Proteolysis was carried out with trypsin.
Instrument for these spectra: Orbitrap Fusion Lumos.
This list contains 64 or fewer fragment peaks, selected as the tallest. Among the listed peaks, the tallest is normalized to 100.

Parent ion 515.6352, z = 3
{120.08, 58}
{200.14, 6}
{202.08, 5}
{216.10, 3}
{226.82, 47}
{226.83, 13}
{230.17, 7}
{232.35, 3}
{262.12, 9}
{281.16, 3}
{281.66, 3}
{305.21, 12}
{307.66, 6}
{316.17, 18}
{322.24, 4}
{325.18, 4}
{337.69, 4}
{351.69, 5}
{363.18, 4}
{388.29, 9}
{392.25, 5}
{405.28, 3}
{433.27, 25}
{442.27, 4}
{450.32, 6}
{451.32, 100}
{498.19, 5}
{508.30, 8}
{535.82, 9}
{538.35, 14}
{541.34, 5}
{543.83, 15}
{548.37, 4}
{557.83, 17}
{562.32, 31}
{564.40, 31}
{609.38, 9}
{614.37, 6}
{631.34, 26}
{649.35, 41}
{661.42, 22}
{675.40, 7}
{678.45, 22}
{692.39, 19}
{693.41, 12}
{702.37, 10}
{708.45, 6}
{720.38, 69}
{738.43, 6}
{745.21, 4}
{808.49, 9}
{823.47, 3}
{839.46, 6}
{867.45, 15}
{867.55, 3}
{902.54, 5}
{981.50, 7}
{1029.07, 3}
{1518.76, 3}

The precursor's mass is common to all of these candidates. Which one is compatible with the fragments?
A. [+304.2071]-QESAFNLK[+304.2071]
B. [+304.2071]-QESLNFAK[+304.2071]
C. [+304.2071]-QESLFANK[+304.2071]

Answer: A
In terms of matched b and y ions, the counts are 9 for A, 4 for B and 4 for C.

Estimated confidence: almost certain, 99%
Explained peaks: y(1) 451.32 | b(4) 720.38 | immonium F 120.08 | b(3) 649.35 | b(2) 562.32 | y(2) 564.40 | b(3)-H2O 631.34 | b(1) 433.27 | y(3) 678.45 | y(3)-NH3 661.42 | a(4) 692.39 | b(5) 867.45 | whole tag 305.21 | b(4)-H2O 702.37 | y(4)-NH3 808.49 | int FN 262.12 | b(6) 981.50 | a(5) 839.46 | a(1) 405.28